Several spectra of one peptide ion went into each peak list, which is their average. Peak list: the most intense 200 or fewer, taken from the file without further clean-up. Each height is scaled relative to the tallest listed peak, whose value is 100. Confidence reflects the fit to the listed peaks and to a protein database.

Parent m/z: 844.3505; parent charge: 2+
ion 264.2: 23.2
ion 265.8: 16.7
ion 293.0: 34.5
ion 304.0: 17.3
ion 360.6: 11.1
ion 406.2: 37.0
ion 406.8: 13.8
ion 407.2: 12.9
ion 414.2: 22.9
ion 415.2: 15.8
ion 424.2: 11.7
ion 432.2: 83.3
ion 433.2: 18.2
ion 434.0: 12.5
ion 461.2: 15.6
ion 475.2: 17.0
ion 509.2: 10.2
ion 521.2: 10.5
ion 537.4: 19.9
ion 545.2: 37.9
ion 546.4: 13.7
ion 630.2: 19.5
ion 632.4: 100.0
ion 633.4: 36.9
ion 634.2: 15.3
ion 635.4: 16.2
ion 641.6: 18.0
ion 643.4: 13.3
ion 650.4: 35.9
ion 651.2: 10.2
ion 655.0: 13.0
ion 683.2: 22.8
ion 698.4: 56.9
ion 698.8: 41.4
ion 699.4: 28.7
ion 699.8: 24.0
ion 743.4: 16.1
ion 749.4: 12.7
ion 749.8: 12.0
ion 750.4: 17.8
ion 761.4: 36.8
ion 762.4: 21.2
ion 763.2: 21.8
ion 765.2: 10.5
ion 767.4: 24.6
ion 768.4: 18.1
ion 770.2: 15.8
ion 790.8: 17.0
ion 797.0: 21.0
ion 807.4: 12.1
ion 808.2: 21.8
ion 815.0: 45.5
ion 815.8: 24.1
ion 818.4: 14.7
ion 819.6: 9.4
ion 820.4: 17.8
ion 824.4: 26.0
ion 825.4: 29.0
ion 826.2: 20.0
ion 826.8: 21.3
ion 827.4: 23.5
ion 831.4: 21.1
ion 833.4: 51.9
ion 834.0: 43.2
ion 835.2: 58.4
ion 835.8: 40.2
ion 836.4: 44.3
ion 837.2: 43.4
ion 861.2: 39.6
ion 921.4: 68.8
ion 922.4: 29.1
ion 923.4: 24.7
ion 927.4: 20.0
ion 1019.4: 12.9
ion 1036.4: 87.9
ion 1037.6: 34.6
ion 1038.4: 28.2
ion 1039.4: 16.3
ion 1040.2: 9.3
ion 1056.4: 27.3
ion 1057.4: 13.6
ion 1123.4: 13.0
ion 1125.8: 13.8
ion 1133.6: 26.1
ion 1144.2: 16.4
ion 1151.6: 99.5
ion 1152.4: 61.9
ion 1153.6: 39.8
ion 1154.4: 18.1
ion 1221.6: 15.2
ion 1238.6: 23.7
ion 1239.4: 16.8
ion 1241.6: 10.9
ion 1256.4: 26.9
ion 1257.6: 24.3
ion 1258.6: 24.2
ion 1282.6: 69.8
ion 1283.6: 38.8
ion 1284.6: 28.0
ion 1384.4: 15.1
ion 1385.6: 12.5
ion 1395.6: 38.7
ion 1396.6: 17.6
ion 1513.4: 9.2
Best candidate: YELMDDC[Carbamidomethyl]ESIQER - 0.99
Modified residues: carbamidomethylation on C7; Calculated monoisotopic mass: 1686.6865 Da; Bonds covered: 9 of 12; Residues the ladder does not order: Y1-E2, Q11-R13
Fragment annotation:
- 632.4: y5
- 1151.6: y9
- 1036.4: y8
- 432.2: y3
- 1282.6: y10
- 921.4: y7
- 1152.4: y9 13C
- 835.2: p-H2O++
- 698.4: y11++
- 1283.6: y10 13C
- 1395.6: y11
- 545.2: y4
- 406.2: b3
- 633.4: y5 13C
- 761.4: y6
- 1037.6: y8 13C
- 293.0: b2
- 922.4: y7 13C
- 1056.4: b8
- 1256.4: b10
- 767.4: b6
- 1257.6: b10 13C
- 414.2: y3-H2O
- 762.4: y6 13C
- 927.4: b7
- 433.2: y3 13C
- 1396.6: y11 13C
- 743.4: y6-H2O
- 461.2: y7++
- 1057.4: b8 13C
- 1019.4: y8-NH3
- 509.2: a4

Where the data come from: The biological material was derived from Danio rerio. Tandem mass spectra were obtained by CID. Expect fragment mass errors of up to 0.5 m/z.